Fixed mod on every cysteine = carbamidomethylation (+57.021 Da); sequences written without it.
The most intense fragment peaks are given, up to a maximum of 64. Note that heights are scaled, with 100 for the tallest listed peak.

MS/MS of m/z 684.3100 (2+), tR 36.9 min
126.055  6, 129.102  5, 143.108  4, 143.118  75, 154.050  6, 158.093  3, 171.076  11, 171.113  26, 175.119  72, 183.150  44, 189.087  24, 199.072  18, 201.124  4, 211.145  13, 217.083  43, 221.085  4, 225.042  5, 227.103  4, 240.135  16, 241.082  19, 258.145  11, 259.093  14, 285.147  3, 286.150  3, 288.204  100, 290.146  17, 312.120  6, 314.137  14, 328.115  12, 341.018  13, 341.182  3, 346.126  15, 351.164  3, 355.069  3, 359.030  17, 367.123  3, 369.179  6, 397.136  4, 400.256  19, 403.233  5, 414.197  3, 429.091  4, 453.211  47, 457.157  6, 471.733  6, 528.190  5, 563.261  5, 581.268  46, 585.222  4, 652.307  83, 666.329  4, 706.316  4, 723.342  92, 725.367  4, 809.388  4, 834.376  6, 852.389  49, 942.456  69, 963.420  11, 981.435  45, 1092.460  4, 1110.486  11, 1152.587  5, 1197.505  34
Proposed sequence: GISEEEAAQYDR, probability 0.99
PTMs: none | Chemical formula: C56H86N16O24 | Calculated mass: 1366.6001 Da | Explained intensity: 66% | From protein: SUMO-activating enzyme subunit 1 (SAE1, Q9UBE0) | Protein positions: 10-21 | Species: Homo sapiens | Observed mass: 1366.605 Da | Stretches of unproven order: G1-I2
Ion assignments: 723.342: y6 | 652.307: y5 | 143.118: a2 | 175.119: y1 | 852.389: y7 | 453.211: y3 | 581.268: y4 | 981.435: y8 | 217.083: internal SE | 1197.505: y10 | 171.113: b2 | 189.087: internal SE-CO | 241.082: internal EE-H2O | 199.072: internal SE-H2O | 290.146: y2 | 240.135: b3-H2O | 346.126: internal SEE | 259.093: internal EE | 328.115: internal SEE-H2O | 258.145: b3 | 963.420: y8-H2O | 834.376: y7-H2O | 369.179: b4-H2O | 563.261: y4-H2O | 1092.460: y9-H2O | 201.124: internal IS | 706.316: y6-NH3 | 158.093: y1-NH3

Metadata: In terms of species, the sample is from Homo sapiens. Spectra were acquired by HCD fragmentation.